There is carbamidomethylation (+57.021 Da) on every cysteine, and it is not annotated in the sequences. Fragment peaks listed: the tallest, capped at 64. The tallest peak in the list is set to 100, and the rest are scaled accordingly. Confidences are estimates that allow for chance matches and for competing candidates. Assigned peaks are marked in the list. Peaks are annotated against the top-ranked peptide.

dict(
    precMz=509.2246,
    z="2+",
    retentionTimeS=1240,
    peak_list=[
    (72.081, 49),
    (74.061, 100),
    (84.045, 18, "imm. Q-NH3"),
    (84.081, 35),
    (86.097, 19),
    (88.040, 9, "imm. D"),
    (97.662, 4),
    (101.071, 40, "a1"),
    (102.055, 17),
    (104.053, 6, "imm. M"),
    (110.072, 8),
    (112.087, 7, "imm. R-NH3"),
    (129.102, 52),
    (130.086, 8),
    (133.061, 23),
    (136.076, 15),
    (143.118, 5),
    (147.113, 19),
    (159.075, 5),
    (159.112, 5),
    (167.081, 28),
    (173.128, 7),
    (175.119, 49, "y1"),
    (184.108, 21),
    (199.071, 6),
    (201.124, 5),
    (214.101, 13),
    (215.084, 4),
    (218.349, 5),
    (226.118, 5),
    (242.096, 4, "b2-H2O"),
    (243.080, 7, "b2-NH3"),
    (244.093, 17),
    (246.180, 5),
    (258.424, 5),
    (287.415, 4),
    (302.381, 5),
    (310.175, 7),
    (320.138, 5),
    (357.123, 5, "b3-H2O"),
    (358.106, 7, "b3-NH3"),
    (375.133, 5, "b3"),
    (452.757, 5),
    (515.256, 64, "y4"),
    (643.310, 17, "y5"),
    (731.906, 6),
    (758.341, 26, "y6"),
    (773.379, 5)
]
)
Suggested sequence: QMDQPQDR (almost certain)
Modified residues: none
Mass error: +0.1 ppm
Protein match: RAS protein activator like-3 (RASAL3, Q86YV0)
Protein's organism: Homo sapiens
Measured neutral mass: 1016.435 Da
Residues whose order the peaks leave open: Q1-M2, P5-D7

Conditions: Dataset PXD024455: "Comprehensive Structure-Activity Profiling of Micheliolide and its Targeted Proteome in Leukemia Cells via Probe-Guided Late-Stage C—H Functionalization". Organism of origin: Homo sapiens. Protease used: trypsin. Spectra were acquired by HCD fragmentation; the instrument was Q Exactive Plus.